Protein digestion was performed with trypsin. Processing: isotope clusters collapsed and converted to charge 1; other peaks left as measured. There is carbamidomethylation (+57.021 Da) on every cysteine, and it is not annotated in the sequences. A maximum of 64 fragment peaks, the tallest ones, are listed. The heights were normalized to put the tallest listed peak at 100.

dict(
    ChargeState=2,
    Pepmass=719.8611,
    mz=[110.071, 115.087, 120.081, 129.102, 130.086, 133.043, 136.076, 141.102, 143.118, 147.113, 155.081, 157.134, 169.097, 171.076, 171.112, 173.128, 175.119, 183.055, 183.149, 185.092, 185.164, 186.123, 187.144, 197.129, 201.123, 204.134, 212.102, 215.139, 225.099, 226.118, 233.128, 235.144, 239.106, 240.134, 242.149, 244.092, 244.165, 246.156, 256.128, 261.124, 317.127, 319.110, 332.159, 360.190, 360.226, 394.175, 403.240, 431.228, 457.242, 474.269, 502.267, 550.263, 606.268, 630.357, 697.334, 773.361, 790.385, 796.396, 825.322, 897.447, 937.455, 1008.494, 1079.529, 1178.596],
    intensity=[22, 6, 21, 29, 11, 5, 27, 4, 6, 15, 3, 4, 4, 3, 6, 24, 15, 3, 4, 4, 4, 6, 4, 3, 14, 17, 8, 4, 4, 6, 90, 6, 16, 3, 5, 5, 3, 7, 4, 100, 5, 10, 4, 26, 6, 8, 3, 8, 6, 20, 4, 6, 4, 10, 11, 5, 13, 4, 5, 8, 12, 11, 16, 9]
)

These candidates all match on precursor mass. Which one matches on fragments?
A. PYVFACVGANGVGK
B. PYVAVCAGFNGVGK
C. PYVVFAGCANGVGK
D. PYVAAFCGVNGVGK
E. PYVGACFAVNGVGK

D
Matched b and y fragment ions: 8 for A, 10 for B, 8 for C, 14 for D and 8 for E.

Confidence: 99%
Matched peaks: 147.11 is y1+, 204.13 is y2+, 360.23 is y4+, 474.27 is y5+, 630.36 is y7+, 790.39 is y8+, 937.46 is y9+, 1008.49 is y10+, 1079.53 is y11+, 1178.60 is y12+, 261.12 is b2+, 360.19 is b3+, 431.23 is b4+, 502.27 is b5+, 129.10 is y1-H2O+, 130.09 is y1-NH3+, 186.12 is y2-H2O+, 457.24 is y5-NH3+, 773.36 is y8-NH3+, 233.13 is a2+, 143.12 is int. VA-CO, 171.11 is int. VA, 242.15 is int. VAA, 317.13 is int. CGV, 120.08 is Imm-F, 133.04 is Imm-C(cam), 136.08 is Imm-Y